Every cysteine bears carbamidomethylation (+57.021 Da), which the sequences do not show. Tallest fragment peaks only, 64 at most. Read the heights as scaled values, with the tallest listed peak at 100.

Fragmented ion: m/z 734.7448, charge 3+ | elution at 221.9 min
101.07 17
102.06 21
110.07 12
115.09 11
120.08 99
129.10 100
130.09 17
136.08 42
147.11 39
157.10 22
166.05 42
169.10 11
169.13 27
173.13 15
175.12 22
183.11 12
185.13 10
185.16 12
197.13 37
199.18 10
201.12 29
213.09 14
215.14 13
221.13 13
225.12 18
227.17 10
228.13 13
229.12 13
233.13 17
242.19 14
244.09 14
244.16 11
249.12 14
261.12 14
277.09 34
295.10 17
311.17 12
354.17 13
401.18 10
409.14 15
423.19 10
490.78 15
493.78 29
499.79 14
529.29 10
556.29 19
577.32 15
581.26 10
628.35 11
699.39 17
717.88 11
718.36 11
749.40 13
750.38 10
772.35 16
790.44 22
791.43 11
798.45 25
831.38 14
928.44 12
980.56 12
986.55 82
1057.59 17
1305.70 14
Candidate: GVLKPGM(+15.99)VVTFAPVNVTTEVK (99%)
Mods: oxidation on M7
Theoretical neutral mass: 2201.2130 Da
Precursor mass error: -0.2 ppm
Intensity explained: 59%
Order not fixed by the main ion series: G1-V2, L3-M7, P13-V14, N15-V16, T17-V20
Labelled peaks: Imm-E 102.06, Imm-F 120.08, a2 129.10, y1-NH3 130.09, y1 147.11, b2 157.10, internal AP 169.10, internal PV-CO 169.13, internal VT-CO 173.13, internal VT-H2O 183.11, internal PV 197.13, internal VT 201.12, internal TF-CO 221.13, internal EV 229.12, a3 242.19, internal TF 249.12, internal PVN 311.17, internal PGM(+15.99)V 401.18, b10-H2O++ 490.78, y9++ 493.78, b10++ 499.79, y10++ 529.29, y5 577.32, b7 699.39, y7 790.44, b8 798.45, b10-H2O 980.56, y9 986.55, y10 1057.59, y12 1305.70

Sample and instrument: The material is from Homo sapiens. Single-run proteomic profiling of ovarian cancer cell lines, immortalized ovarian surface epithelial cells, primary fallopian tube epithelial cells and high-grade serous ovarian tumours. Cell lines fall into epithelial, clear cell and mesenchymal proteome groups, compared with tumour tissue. Sample details: material: cell line; strain: TYKNUCP. The technique used to fragment the peptides was HCD.